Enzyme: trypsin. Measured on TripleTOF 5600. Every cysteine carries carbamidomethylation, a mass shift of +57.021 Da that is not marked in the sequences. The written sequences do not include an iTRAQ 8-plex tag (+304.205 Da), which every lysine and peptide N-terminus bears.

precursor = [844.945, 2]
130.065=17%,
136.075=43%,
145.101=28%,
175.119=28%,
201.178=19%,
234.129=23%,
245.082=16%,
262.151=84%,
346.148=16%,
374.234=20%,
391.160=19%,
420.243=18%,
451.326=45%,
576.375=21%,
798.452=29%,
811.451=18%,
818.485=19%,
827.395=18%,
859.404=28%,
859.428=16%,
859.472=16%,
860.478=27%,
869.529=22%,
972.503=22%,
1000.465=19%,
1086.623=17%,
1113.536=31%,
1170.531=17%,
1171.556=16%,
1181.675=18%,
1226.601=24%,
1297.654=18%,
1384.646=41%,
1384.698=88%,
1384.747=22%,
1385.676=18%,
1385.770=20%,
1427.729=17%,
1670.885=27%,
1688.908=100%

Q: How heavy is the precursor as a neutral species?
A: A neutral mass of 1687.875 Da follows from (m/z − 1.00728) × 2.

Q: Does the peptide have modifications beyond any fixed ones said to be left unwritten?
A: No.

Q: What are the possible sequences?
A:
1. SAIIETYVMDSR 99%

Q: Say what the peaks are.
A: 136.08 -> imm Y; 175.12 -> y1; 262.15 -> y2; 576.38 -> b3; 818.49 -> b5; 1113.54 -> y9; 1181.68 -> b8; 1226.60 -> y10; 1297.65 -> y11; 1427.73 -> b10

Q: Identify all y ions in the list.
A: y1, y2, y9, y10 and y11.